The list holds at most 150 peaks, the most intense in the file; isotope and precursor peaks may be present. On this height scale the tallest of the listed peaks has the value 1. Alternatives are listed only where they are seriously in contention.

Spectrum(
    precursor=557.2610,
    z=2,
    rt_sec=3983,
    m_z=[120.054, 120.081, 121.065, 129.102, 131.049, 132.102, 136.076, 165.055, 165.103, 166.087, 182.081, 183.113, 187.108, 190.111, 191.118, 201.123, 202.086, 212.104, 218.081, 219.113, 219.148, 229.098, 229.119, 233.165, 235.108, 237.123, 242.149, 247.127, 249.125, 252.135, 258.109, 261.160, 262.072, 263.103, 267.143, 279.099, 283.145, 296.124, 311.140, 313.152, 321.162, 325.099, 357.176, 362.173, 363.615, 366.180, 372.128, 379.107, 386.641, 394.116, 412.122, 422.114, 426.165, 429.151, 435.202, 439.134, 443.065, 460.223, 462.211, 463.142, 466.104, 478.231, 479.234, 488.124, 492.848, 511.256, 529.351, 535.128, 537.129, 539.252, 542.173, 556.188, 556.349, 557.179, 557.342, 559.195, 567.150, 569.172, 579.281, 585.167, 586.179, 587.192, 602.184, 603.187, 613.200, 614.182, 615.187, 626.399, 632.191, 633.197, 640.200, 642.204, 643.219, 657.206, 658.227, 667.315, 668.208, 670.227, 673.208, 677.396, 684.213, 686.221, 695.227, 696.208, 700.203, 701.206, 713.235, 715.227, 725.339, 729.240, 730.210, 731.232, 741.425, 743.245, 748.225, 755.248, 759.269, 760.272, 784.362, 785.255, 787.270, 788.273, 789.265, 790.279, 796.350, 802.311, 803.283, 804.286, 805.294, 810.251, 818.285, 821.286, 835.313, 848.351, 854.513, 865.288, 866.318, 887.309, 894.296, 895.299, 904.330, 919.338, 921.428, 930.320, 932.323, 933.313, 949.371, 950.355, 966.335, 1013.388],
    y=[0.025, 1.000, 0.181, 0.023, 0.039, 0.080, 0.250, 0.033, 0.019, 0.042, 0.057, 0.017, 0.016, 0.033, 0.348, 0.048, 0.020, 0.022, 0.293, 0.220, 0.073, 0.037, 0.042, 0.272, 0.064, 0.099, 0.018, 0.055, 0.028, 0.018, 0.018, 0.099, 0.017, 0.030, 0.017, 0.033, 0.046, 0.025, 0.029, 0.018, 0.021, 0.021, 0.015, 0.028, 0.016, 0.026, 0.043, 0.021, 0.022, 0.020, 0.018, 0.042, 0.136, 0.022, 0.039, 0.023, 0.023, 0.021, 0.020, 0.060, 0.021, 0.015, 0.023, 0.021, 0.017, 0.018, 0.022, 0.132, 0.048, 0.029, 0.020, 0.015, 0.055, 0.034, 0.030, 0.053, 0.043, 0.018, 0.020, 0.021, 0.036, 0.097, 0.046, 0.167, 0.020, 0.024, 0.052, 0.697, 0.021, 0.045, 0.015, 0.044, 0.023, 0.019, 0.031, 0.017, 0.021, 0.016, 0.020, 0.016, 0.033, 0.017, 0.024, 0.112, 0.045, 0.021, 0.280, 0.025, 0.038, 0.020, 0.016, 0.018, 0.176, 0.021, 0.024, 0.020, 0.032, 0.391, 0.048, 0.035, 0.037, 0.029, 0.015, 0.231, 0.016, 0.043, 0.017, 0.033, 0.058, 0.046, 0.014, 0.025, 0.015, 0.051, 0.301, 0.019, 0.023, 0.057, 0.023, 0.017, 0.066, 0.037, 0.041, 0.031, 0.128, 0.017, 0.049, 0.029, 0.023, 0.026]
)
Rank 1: FYDLQEADL
Reliability: probable, 95%
Modified residues: none
Molecular formula: C51H72N10O18
Source protein: 2-oxoglutarate dehydrogenase-like, mitochondrial (OGDHL, Q9ULD0)
Residues: 161-169
Organism: Homo sapiens
Neutral mass: 1112.507 Da
Assignments:
132.102: y1 +L
247.127: y2 +D
311.140: b2 +FY
426.165: b3 +D
539.252: b4 +L
667.315: b5 +Q
796.350: b6 +E
229.119: y2-H2O
283.145: a2
511.256: a4
120.081: imm. F
136.076: imm. Y

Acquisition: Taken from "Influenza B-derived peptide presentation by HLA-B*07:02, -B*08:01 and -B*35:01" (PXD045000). The sample was prepared from Homo sapiens. Recorded for this sample: strain: C1R.B*35:01; material: B-lymphoblastoid cells; genotype: transfected with HLA-B*35:01; treatment: uninfected; extract: HLA class I peptides immunopurified with W6/32 antibody; fraction: pool 3. Sample preparation did not include digestion with a protease. The mass spectrometer was Q Exactive.